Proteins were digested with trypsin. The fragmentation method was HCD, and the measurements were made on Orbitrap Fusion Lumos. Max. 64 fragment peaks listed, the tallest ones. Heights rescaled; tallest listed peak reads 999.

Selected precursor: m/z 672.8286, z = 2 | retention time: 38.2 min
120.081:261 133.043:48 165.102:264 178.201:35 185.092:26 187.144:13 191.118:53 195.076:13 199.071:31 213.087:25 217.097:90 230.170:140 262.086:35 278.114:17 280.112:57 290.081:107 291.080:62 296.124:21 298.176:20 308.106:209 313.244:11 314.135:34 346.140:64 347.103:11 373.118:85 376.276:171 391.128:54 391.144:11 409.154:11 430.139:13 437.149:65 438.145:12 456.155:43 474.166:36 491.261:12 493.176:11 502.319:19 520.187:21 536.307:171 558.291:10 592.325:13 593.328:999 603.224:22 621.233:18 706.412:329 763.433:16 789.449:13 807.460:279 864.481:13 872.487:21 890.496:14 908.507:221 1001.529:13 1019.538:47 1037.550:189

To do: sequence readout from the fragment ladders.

With a charge of 2+, the precursor at m/z 672.8286 amounts to 1343.643 Da as a neutral molecule.

y ions: C-terminus first, starting mass water plus a proton (19.018):
y1 376.276: +357.258 = K(+229.16)
y2 536.307: +160.031 = C(+57.02)
y3 593.328: +57.021 = G
y4 706.412: +113.084 = L/I
y5 807.460: +101.048 = T
y6 908.507: +101.047 = T
y7 1037.550: +129.043 = E
The last y ion falls 307.10 short of MH+, which corresponds to a gap that fits C(+57.02) + F (order open)

The b-ion series, read from the N-terminus, with a start of 1.007 (one proton):
b2 308.106: +307.099 = a gap that fits C(+57.02) + F (order open)
b3 437.149: +129.043 = E

Result: [307.099]ETTLGC[Carbamidomethyl]K[TMT6plex], incomplete where a mass is shown. L = Leu or Ile.

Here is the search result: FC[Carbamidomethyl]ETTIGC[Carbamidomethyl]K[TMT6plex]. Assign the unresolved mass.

307.099 Da is FC[Carbamidomethyl], whose residues add up to 307.099.
Peptide mass: 1343.642 Da (calculated).

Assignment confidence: very high
Explained peaks:
m/z 376.276: y(1)
m/z 536.307: y(2)
m/z 593.328: y(3)
m/z 706.412: y(4)
m/z 807.460: y(5)
m/z 908.507: y(6)
m/z 1037.550: y(7)
m/z 308.106: b(2)
m/z 437.149: b(3)
m/z 789.449: y(5)-18
m/z 890.496: y(6)-18
m/z 1019.538: y(7)-18
m/z 520.187: b(4)-18
m/z 621.233: b(5)-18
m/z 280.112: a(2)
m/z 409.154: a(3)
m/z 262.086: int. C[Carbamidomethyl]E-28
m/z 290.081: int. C[Carbamidomethyl]E
m/z 373.118: int. C[Carbamidomethyl]ET-18
m/z 391.128: int. C[Carbamidomethyl]ET
m/z 120.081: immonium F
m/z 133.043: immonium C(cam)
m/z 230.170: intact tag